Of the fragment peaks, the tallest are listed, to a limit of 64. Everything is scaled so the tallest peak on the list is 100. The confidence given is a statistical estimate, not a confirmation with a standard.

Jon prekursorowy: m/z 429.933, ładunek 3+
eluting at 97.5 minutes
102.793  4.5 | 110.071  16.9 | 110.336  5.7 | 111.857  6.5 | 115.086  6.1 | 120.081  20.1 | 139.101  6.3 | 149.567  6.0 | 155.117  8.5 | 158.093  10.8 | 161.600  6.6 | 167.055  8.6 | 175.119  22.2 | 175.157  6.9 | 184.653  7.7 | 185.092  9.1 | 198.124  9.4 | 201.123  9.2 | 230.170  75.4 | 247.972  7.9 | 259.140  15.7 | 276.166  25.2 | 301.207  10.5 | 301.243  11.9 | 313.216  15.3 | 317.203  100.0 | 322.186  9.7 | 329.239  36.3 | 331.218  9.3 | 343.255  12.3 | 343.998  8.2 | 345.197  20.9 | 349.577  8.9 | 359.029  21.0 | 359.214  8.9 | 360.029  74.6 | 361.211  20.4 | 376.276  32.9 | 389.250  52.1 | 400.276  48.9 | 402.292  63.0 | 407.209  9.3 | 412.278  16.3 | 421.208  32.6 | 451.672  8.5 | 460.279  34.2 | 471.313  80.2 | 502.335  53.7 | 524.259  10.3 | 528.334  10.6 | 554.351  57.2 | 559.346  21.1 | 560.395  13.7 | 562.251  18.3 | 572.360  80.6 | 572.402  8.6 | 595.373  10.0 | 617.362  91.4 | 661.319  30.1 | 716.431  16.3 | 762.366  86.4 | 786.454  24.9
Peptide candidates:
  (+229.16)-VAATVDLITR (0.99)
PTMs: a TMT 6/10/11-plex tag on the N-terminus | Formula: C54[13C]4H103N14[15N]O17 | From protein: Fatty acid synthase (FASN, A0ABI7YDG3) | Stretches of unproven order: none
Fragment ions:
102.793  4.5 "?" | 110.071  16.9 "?" | 110.336  5.7 "?" | 111.857  6.5 "?" | 115.086  6.1 "?" | 120.081  20.1 "?" | 139.101  6.3 "?" | 149.567  6.0 "?" | 155.117  8.5 "?" | 158.093  10.8 "y1-17" | 161.600  6.6 "?" | 167.055  8.6 "?" | 175.119  22.2 "y1" | 175.157  6.9 "?" | 184.653  7.7 "?" | 185.092  9.1 "?" | 198.124  9.4 "?" | 201.123  9.2 "?" | 230.170  75.4 "whole tag" | 247.972  7.9 "?" | 259.140  15.7 "y2-17" | 276.166  25.2 "y2" | 301.207  10.5 "?" | 301.243  11.9 "a1" | 313.216  15.3 "?" | 317.203  100.0 "?" | 322.186  9.7 "?" | 329.239  36.3 "b1" | 331.218  9.3 "?" | 343.255  12.3 "?" | 343.998  8.2 "?" | 345.197  20.9 "?" | 349.577  8.9 "?" | 359.029  21.0 "?" | 359.214  8.9 "?" | 360.029  74.6 "?" | 361.211  20.4 "?" | 376.276  32.9 "?" | 389.250  52.1 "y3" | 400.276  48.9 "b2" | 402.292  63.0 "?" | 407.209  9.3 "?" | 412.278  16.3 "?" | 421.208  32.6 "?" | 451.672  8.5 "?" | 460.279  34.2 "?" | 471.313  80.2 "b3" | 502.335  53.7 "y4" | 524.259  10.3 "?" | 528.334  10.6 "?" | 554.351  57.2 "b4-18" | 559.346  21.1 "?" | 560.395  13.7 "?" | 562.251  18.3 "?" | 572.360  80.6 "b4" | 572.402  8.6 "?" | 595.373  10.0 "?" | 617.362  91.4 "y5" | 661.319  30.1 "?" | 716.431  16.3 "y6" | 762.366  86.4 "?" | 786.454  24.9 "b6"

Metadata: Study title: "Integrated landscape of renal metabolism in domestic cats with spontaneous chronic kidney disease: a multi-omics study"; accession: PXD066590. Taxonomy: Felis catus. Conditions of this sample: material: kidney medulla. For digestion, trypsin was used. For these measurements the instrument was Orbitrap Fusion Lumos.